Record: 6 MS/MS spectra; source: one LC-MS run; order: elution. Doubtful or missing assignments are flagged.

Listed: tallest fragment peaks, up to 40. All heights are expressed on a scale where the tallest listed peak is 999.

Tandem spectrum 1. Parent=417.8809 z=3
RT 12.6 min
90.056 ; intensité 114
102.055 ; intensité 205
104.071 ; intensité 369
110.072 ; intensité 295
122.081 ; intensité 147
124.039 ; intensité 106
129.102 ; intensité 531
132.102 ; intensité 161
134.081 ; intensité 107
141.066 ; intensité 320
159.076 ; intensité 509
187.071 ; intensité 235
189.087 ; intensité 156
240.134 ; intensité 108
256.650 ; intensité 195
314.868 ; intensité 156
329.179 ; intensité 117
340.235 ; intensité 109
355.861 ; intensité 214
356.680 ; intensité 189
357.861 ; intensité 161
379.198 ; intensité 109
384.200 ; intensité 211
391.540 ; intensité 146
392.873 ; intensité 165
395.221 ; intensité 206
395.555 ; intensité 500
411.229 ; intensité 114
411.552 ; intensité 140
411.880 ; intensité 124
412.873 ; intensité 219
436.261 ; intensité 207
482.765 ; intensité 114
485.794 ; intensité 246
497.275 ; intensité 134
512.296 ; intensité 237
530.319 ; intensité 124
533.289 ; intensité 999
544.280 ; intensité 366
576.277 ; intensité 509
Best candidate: GEYRPHHRVT [about even]
Neutral mass: 1250.621 Da
Fragment assignments:
90.056 ; intensité 114 <?>
102.055 ; intensité 205 <y1-18>
104.071 ; intensité 369 <?>
110.072 ; intensité 295 <Imm-H>
122.081 ; intensité 147 <?>
124.039 ; intensité 106 <?>
129.102 ; intensité 531 <?>
132.102 ; intensité 161 <?>
134.081 ; intensité 107 <?>
141.066 ; intensité 320 <?>
159.076 ; intensité 509 <a2>
187.071 ; intensité 235 <b2>
189.087 ; intensité 156 <?>
240.134 ; intensité 108 <?>
256.650 ; intensité 195 <y4(2+)>
314.868 ; intensité 156 <?>
329.179 ; intensité 117 <?>
340.235 ; intensité 109 <?>
355.861 ; intensité 214 <y8(3+)>
356.680 ; intensité 189 <?>
357.861 ; intensité 161 <?>
379.198 ; intensité 109 <?>
384.200 ; intensité 211 <?>
391.540 ; intensité 146 <?>
392.873 ; intensité 165 <?>
395.221 ; intensité 206 <?>
395.555 ; intensité 500 <?>
411.229 ; intensité 114 <?>
411.552 ; intensité 140 <?>
411.880 ; intensité 124 <p-18(3+)>
412.873 ; intensité 219 <?>
436.261 ; intensité 207 <?>
482.765 ; intensité 114 <?>
485.794 ; intensité 246 <?>
497.275 ; intensité 134 <?>
512.296 ; intensité 237 <y4>
530.319 ; intensité 124 <?>
533.289 ; intensité 999 <y8(2+)>
544.280 ; intensité 366 <?>
576.277 ; intensité 509 <?>

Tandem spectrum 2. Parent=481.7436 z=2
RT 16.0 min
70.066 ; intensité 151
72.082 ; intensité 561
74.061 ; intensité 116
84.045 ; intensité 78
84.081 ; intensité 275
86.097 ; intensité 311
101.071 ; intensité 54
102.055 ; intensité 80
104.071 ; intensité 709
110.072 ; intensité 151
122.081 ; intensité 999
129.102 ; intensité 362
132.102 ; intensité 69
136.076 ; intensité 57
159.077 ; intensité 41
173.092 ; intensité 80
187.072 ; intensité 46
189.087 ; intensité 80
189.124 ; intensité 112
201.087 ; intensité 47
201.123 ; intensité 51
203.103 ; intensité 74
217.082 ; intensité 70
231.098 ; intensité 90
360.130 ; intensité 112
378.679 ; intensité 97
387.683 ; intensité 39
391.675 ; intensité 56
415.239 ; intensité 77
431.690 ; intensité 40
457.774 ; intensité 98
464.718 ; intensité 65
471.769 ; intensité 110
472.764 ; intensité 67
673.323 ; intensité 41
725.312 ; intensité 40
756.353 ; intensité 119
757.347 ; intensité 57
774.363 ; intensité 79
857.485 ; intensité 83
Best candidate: TEKENATVA [more likely than not]; alternatively GTGLEGGTTGI [less likely]
The fragments do not clearly separate these candidates.
Neutral mass: 961.473 Da
Fragment assignments (first sequence):
70.066 ; intensité 151 <?>
72.082 ; intensité 561 <Imm-V>
74.061 ; intensité 116 <a1>
84.045 ; intensité 78 <Imm-E-18>
84.081 ; intensité 275 <Imm-K-17>
86.097 ; intensité 311 <?>
101.071 ; intensité 54 <?>
102.055 ; intensité 80 <Imm-E>
104.071 ; intensité 709 <?>
110.072 ; intensité 151 <?>
122.081 ; intensité 999 <?>
129.102 ; intensité 362 <?>
132.102 ; intensité 69 <?>
136.076 ; intensité 57 <?>
159.077 ; intensité 41 <?>
173.092 ; intensité 80 <?>
187.072 ; intensité 46 <?>
189.087 ; intensité 80 <?>
189.124 ; intensité 112 <y2>
201.087 ; intensité 47 <?>
201.123 ; intensité 51 <?>
203.103 ; intensité 74 <a2>
217.082 ; intensité 70 <?>
231.098 ; intensité 90 <b2>
360.130 ; intensité 112 <?>
378.679 ; intensité 97 <b7-18(2+)>
387.683 ; intensité 39 <b7(2+)>
391.675 ; intensité 56 <?>
415.239 ; intensité 77 <?>
431.690 ; intensité 40 <?>
457.774 ; intensité 98 <?>
464.718 ; intensité 65 <?>
471.769 ; intensité 110 <?>
472.764 ; intensité 67 <?>
673.323 ; intensité 41 <b6>
725.312 ; intensité 40 <?>
756.353 ; intensité 119 <b7-18>
757.347 ; intensité 57 <b7-17>
774.363 ; intensité 79 <b7>
857.485 ; intensité 83 <?>

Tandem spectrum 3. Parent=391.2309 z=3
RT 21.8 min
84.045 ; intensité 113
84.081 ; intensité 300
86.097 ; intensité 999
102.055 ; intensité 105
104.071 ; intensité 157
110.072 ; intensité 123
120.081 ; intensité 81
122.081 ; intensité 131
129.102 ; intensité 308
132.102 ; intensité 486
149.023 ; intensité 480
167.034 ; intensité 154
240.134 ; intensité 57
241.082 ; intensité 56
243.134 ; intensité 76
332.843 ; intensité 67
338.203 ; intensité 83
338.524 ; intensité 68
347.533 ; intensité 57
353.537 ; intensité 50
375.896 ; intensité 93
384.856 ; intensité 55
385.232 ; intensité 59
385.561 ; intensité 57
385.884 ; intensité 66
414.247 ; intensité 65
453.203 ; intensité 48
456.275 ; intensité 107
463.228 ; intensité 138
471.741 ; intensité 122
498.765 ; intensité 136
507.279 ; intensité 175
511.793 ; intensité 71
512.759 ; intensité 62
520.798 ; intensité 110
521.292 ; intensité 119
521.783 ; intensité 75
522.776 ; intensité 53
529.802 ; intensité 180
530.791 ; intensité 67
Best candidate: REKLQQKEL [highly likely]
Modifications: none
Precursor error: -1.0 ppm
Taxon: Homo sapiens
Neutral mass: 1170.671 Da
Fragment assignments:
84.045 ; intensité 113 <Imm-E-18>
84.081 ; intensité 300 <Imm-K-17>
86.097 ; intensité 999 <Imm-L/I>
102.055 ; intensité 105 <Imm-E>
104.071 ; intensité 157 <?>
110.072 ; intensité 123 <?>
120.081 ; intensité 81 <?>
122.081 ; intensité 131 <?>
129.102 ; intensité 308 <?>
132.102 ; intensité 486 <y1>
149.023 ; intensité 480 <?>
167.034 ; intensité 154 <?>
240.134 ; intensité 57 <?>
241.082 ; intensité 56 <?>
243.134 ; intensité 76 <y2-18>
332.843 ; intensité 67 <?>
338.203 ; intensité 83 <?>
338.524 ; intensité 68 <?>
347.533 ; intensité 57 <?>
353.537 ; intensité 50 <?>
375.896 ; intensité 93 <?>
384.856 ; intensité 55 <?>
385.232 ; intensité 59 <p-18(3+)>
385.561 ; intensité 57 <p-17(3+)>
385.884 ; intensité 66 <?>
414.247 ; intensité 65 <b3>
453.203 ; intensité 48 <?>
456.275 ; intensité 107 <b7(2+)>
463.228 ; intensité 138 <?>
471.741 ; intensité 122 <?>
498.765 ; intensité 136 <?>
507.279 ; intensité 175 <?>
511.793 ; intensité 71 <b8-18(2+)>
512.759 ; intensité 62 <?>
520.798 ; intensité 110 <b8(2+)>
521.292 ; intensité 119 <?>
521.783 ; intensité 75 <?>
522.776 ; intensité 53 <?>
529.802 ; intensité 180 <?>
530.791 ; intensité 67 <?>

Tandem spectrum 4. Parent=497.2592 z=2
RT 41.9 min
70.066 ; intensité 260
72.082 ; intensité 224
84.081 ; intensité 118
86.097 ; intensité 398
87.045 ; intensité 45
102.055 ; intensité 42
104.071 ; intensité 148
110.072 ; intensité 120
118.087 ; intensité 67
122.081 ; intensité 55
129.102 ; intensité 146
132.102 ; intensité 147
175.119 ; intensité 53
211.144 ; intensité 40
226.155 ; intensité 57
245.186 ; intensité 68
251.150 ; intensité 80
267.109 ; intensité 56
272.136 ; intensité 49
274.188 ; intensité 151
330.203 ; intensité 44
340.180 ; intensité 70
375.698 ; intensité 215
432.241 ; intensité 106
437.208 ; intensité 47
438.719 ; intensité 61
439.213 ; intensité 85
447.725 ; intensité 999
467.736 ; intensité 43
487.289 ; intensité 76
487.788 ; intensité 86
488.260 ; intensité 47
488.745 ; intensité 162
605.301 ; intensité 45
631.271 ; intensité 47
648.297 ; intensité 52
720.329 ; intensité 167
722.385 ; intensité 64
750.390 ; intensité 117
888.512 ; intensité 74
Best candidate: RDFSVDRV [highly likely]
Modifications: none
Precursor error: -0.1 ppm
Taxon: Homo sapiens
Neutral mass: 992.504 Da
Fragment assignments:
70.066 ; intensité 260 <?>
72.082 ; intensité 224 <Imm-V>
84.081 ; intensité 118 <?>
86.097 ; intensité 398 <?>
87.045 ; intensité 45 <?>
102.055 ; intensité 42 <?>
104.071 ; intensité 148 <?>
110.072 ; intensité 120 <?>
118.087 ; intensité 67 <y1>
122.081 ; intensité 55 <?>
129.102 ; intensité 146 <?>
132.102 ; intensité 147 <?>
175.119 ; intensité 53 <?>
211.144 ; intensité 40 <?>
226.155 ; intensité 57 <?>
245.186 ; intensité 68 <?>
251.150 ; intensité 80 <?>
267.109 ; intensité 56 <?>
272.136 ; intensité 49 <b2>
274.188 ; intensité 151 <y2>
330.203 ; intensité 44 <?>
340.180 ; intensité 70 <?>
375.698 ; intensité 215 <?>
432.241 ; intensité 106 <?>
437.208 ; intensité 47 <?>
438.719 ; intensité 61 <b7(2+)>
439.213 ; intensité 85 <?>
447.725 ; intensité 999 <?>
467.736 ; intensité 43 <?>
487.289 ; intensité 76 <?>
487.788 ; intensité 86 <?>
488.260 ; intensité 47 <p-18(2+)>
488.745 ; intensité 162 <p-17(2+)>
605.301 ; intensité 45 <b5>
631.271 ; intensité 47 <?>
648.297 ; intensité 52 <?>
720.329 ; intensité 167 <b6>
722.385 ; intensité 64 <y6>
750.390 ; intensité 117 <?>
888.512 ; intensité 74 <?>

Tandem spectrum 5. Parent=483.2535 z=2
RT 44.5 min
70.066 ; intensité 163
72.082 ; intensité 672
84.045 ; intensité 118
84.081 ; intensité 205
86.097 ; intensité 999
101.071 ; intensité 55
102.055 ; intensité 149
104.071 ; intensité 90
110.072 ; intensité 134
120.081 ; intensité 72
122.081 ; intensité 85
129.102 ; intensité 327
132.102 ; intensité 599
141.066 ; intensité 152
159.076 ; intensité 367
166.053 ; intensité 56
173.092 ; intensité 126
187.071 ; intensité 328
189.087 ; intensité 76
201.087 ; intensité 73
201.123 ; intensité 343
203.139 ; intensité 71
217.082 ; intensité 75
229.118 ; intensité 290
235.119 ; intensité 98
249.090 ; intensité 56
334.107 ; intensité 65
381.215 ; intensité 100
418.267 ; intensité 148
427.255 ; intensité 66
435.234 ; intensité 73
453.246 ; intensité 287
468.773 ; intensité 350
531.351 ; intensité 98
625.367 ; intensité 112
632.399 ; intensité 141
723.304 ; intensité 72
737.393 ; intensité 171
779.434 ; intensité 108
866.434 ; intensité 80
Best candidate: GEM(+15.99)TLKSAL [almost certain]
Modifications: oxidation on M3
Precursor error: +2.6 ppm
Taxon: Homo sapiens
Neutral mass: 964.492 Da
Fragment assignments:
70.066 ; intensité 163 <?>
72.082 ; intensité 672 <?>
84.045 ; intensité 118 <Imm-E-18>
84.081 ; intensité 205 <Imm-K-17>
86.097 ; intensité 999 <Imm-L/I>
101.071 ; intensité 55 <?>
102.055 ; intensité 149 <Imm-E>
104.071 ; intensité 90 <?>
110.072 ; intensité 134 <?>
120.081 ; intensité 72 <?>
122.081 ; intensité 85 <?>
129.102 ; intensité 327 <?>
132.102 ; intensité 599 <y1>
141.066 ; intensité 152 <?>
159.076 ; intensité 367 <a2>
166.053 ; intensité 56 <?>
173.092 ; intensité 126 <?>
187.071 ; intensité 328 <b2>
189.087 ; intensité 76 <?>
201.087 ; intensité 73 <?>
201.123 ; intensité 343 <y4-17(2+)>
203.139 ; intensité 71 <y2>
217.082 ; intensité 75 <?>
229.118 ; intensité 290 <?>
235.119 ; intensité 98 <?>
249.090 ; intensité 56 <int(M(+15.99)T)>
334.107 ; intensité 65 <b3>
381.215 ; intensité 100 <y7-18(2+)>
418.267 ; intensité 148 <y4>
427.255 ; intensité 66 <?>
435.234 ; intensité 73 <?>
453.246 ; intensité 287 <?>
468.773 ; intensité 350 <?>
531.351 ; intensité 98 <y5>
625.367 ; intensité 112 <?>
632.399 ; intensité 141 <y6>
723.304 ; intensité 72 <?>
737.393 ; intensité 171 <?>
779.434 ; intensité 108 <y7>
866.434 ; intensité 80 <?>

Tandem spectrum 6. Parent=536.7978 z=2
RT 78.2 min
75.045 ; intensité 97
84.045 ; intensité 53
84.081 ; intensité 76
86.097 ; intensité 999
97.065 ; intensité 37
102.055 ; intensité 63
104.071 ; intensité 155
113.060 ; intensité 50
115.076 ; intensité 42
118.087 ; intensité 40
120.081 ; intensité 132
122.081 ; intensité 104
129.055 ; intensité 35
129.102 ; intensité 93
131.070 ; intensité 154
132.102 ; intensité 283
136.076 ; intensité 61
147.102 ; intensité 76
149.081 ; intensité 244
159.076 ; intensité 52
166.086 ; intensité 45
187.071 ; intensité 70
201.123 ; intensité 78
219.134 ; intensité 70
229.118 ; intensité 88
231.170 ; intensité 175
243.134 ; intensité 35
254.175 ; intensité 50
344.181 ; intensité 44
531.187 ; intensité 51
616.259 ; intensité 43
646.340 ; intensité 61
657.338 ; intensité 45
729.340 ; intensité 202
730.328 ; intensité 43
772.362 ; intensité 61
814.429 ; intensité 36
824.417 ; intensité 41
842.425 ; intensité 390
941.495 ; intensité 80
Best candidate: KEQDDLLVL [almost certain]
Modifications: none
Precursor error: -0.1 ppm
Taxon: Homo sapiens
Neutral mass: 1071.581 Da
Fragment assignments:
75.045 ; intensité 97 <?>
84.045 ; intensité 53 <Imm-E-18>
84.081 ; intensité 76 <Imm-K-17>
86.097 ; intensité 999 <Imm-L/I>
97.065 ; intensité 37 <?>
102.055 ; intensité 63 <Imm-E>
104.071 ; intensité 155 <?>
113.060 ; intensité 50 <?>
115.076 ; intensité 42 <?>
118.087 ; intensité 40 <?>
120.081 ; intensité 132 <?>
122.081 ; intensité 104 <?>
129.055 ; intensité 35 <?>
129.102 ; intensité 93 <?>
131.070 ; intensité 154 <?>
132.102 ; intensité 283 <y1>
136.076 ; intensité 61 <?>
147.102 ; intensité 76 <?>
149.081 ; intensité 244 <?>
159.076 ; intensité 52 <?>
166.086 ; intensité 45 <?>
187.071 ; intensité 70 <?>
201.123 ; intensité 78 <int(DL-28)>
219.134 ; intensité 70 <?>
229.118 ; intensité 88 <int(DL)>
231.170 ; intensité 175 <y2>
243.134 ; intensité 35 <?>
254.175 ; intensité 50 <?>
344.181 ; intensité 44 <?>
531.187 ; intensité 51 <?>
616.259 ; intensité 43 <b5>
646.340 ; intensité 61 <?>
657.338 ; intensité 45 <?>
729.340 ; intensité 202 <b6>
730.328 ; intensité 43 <?>
772.362 ; intensité 61 <?>
814.429 ; intensité 36 <a7>
824.417 ; intensité 41 <b7-18>
842.425 ; intensité 390 <b7>
941.495 ; intensité 80 <b8>

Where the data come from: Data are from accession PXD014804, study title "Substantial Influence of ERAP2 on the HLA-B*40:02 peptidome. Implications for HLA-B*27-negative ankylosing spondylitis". The material is from Homo sapiens. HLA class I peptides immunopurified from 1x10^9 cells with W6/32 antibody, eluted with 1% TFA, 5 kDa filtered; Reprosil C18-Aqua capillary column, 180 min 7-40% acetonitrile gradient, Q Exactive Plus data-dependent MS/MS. Sample conditions: strain: HMy2.C1R transfected with HLA-B*40:02; material: B lymphoblastoid cells; extract: HLA class I-bound peptides (W6/32 immunoaffinity, acid elution). Sample preparation did not include digestion with a protease. Ions fragmented via HCD.